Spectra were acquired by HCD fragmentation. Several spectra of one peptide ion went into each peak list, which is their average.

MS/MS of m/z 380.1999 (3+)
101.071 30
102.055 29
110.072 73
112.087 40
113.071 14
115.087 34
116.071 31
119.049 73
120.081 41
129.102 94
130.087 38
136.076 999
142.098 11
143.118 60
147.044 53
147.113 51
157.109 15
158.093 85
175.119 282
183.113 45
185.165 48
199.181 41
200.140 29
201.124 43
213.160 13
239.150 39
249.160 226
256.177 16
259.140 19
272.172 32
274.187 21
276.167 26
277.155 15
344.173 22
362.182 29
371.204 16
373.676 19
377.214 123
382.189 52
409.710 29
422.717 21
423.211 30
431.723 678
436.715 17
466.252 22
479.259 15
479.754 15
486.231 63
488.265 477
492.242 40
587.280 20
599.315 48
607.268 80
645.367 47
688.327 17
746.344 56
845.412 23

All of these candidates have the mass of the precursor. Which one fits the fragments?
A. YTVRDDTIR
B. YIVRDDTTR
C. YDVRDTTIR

B
b and y ions matched in the spectrum: 2 for A, 9 for B and 2 for C.

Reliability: 99%
Peaks accounted for: 112.087 imm(R-NH3), 136.076 imm(Y), 157.109 y1-H2O, 158.093 y1-NH3, 175.119 y1, 185.165 int(IV-CO), 213.160 int(IV), 249.160 a2, 256.177 int(VR), 276.167 y2, 277.155 b2, 371.204 int(VRD), 373.676 y6-NH3++, 377.214 y3, 382.189 y6++, 422.717 y7-H2O++, 423.211 b7-H2O++, 431.723 y7++, 479.259 y8-H2O++, 479.754 y8-NH3++, 486.231 int(VRDD), 488.265 y8++, 492.242 y4, 607.268 y5, 746.344 y6-NH3, 845.412 b7-H2O